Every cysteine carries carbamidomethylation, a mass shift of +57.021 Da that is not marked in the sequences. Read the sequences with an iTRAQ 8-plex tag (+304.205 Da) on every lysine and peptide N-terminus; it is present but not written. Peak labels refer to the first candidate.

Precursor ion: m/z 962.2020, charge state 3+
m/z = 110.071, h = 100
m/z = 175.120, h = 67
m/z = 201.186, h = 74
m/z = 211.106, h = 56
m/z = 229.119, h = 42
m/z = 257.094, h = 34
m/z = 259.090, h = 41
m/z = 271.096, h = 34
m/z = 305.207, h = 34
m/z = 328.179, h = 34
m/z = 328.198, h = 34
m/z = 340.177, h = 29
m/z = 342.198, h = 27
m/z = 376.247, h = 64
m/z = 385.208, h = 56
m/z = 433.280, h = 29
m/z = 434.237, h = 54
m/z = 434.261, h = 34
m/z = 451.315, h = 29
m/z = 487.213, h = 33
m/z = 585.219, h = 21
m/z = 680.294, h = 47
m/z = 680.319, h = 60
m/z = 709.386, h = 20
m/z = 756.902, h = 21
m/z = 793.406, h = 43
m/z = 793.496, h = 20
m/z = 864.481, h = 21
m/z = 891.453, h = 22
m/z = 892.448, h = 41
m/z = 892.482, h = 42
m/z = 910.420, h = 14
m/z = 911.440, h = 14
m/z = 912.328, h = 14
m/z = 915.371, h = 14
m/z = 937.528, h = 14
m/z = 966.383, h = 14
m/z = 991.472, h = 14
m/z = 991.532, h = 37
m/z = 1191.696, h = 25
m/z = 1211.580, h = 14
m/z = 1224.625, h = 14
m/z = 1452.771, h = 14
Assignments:
451.315,y(1) +K
1191.696,y(8)
434.261,b(1) +E
680.319,b(3) +MD
793.406,b(4) +I
892.482,b(5) +V
991.532,b(6) +V
756.902,b(11)-H2O(2+)
864.481,a(5)
110.071,immonium H
Interpretation: EMDIVVHTLSTYPELNSSIK
How sure: 90%
Chemical formula: C114[13C]14H210N30[15N]2O40S
Theoretical neutral mass: 2883.5513 Da
Mass error: +11.4 ppm
Share of listed intensity explained: 28%
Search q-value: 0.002
Measured neutral mass: 2883.584 Da
Stretches of unproven order: M2-D3, H7-Y12, P13-I19

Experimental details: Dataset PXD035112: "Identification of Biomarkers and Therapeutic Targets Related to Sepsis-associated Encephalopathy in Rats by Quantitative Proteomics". The sample was obtained from Rattus norvegicus. Recorded for this sample: strain: Sprague-Dawley; material: whole brain tissue; time: 24 h after surgery; mixed groups: cecal ligation and puncture sepsis and sham surgery. Protein cleavage by trypsin. Measurements were performed with TripleTOF 5600 as the instrument.